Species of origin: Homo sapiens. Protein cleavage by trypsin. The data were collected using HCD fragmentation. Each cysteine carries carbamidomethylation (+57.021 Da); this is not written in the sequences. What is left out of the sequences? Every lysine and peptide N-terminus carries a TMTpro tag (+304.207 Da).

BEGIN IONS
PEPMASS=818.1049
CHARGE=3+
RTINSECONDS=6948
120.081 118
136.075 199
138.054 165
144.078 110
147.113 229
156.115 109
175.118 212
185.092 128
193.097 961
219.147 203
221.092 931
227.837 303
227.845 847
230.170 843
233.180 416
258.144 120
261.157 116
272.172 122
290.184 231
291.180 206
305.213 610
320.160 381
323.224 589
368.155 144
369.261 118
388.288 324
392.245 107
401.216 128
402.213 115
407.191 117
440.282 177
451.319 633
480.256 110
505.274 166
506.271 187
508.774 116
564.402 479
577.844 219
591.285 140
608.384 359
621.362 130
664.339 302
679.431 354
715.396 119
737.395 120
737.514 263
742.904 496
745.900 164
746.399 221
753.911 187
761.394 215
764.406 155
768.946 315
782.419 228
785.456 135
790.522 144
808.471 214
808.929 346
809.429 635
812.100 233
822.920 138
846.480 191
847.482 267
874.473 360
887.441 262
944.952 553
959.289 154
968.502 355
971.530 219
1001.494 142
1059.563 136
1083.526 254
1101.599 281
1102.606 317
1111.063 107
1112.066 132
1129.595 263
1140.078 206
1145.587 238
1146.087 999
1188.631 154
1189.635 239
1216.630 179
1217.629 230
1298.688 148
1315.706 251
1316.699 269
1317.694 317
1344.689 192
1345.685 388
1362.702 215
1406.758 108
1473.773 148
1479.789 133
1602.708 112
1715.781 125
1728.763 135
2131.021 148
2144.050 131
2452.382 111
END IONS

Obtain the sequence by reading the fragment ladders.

Precursor neutral mass is 2451.293 Da (m/z 818.1049, charge state 3+).

With water plus a proton (19.018) as the starting point, the y ladder from the C-terminus reads:
y1 451.319: +432.301 = K(+304.21)
y2 564.402: +113.083 = L/I
y3 679.431: +115.029 = D
y4 808.471: +129.040 = E
y5 968.502: +160.031 = C(+57.02)
y6 1083.526: +115.024 = D
y(n) 1602.708: +519.182 = an unresolved gap
y(n) 1715.781: +113.073 = L/I
Last y -> MH+ (whole peptide): 736.52 = K(+304.21) with the terminal +304.21

Combined: KL[gap 519.182]DCEDLK. These steps give only the mass of each gap. Leu and Ile weigh the same, so both are written L.

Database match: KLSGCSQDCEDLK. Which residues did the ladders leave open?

SGC[+57.0215]SQ accounts for the 519.182 gap (calc. 519.175).
The peptide's calculated mass is 2451.292 Da.

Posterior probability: 99%
Fragment annotation:
451.319,y1
305.213,cleaved tag
944.952,b11^2
742.904,b8^2
564.402,y2
968.502,y5
679.431,y3
737.514,b1
887.441,b10^2
1083.526,y6
812.100,precursor-H2O^3
577.844,b5^2
808.471,y4
1001.494,b12^2
822.920,b9^2
621.362,b6^2
1715.781,y12
369.261,b1^2
1602.708,y11